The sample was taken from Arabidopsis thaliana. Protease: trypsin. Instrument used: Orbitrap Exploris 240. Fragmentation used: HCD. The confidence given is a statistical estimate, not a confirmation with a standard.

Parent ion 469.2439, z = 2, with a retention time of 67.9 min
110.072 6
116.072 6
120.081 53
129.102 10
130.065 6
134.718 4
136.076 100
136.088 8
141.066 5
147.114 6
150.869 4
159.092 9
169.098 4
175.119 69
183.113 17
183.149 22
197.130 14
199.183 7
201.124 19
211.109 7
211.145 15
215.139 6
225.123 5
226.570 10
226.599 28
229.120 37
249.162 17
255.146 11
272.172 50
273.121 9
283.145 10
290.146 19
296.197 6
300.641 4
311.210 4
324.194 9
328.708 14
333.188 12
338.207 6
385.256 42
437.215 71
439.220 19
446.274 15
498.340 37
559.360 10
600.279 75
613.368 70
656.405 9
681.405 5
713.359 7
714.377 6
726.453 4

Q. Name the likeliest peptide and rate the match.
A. (pyro)-QLLYFDR
Estimated confidence: 95%

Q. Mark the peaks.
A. 120.081 = Imm-F, 136.076 = Imm-Y, 175.119 = y1, 197.130 = a2, 225.123 = b2, 273.121 = y2-NH3, 290.146 = y2, 300.641 = y4++, 338.207 = b3, 437.215 = y3, 600.279 = y4, 713.359 = y5